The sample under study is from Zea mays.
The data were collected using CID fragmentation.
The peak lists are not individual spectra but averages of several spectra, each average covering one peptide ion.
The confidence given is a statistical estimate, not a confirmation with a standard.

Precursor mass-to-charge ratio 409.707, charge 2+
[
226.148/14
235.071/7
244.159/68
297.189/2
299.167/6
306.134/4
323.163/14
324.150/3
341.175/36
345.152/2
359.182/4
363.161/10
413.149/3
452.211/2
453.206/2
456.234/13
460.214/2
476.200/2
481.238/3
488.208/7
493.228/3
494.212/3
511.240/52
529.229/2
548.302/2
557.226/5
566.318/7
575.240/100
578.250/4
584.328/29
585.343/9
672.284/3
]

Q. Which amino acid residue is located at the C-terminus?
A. K, lysine.

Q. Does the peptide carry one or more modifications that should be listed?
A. Yes. On the peptide: oxidation on M2.

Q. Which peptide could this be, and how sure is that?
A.
1. SM[Oxidation]KPDPK, 99%

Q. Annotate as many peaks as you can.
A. y2 244.159, y3 359.182, y4 456.234, y5 584.328, b2 235.071, b3 363.161, b4 460.214, b5 575.240, b6 672.284, y2-H2O 226.148, y3-H2O 341.175, y5-H2O 566.318, b3-CH4SO 299.167, b3-H2O 345.152, b5-CH4SO 511.240, b5-H2O 557.226, int. M[Oxidation]KPD 488.208

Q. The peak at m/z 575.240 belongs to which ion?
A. m/z 575.240 corresponds to b5, i.e. the first 5 residues (SMKPD), charge 1+.

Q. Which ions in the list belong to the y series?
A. y2, y3, y4 and y5.

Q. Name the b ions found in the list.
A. b2, b3, b4, b5 and b6.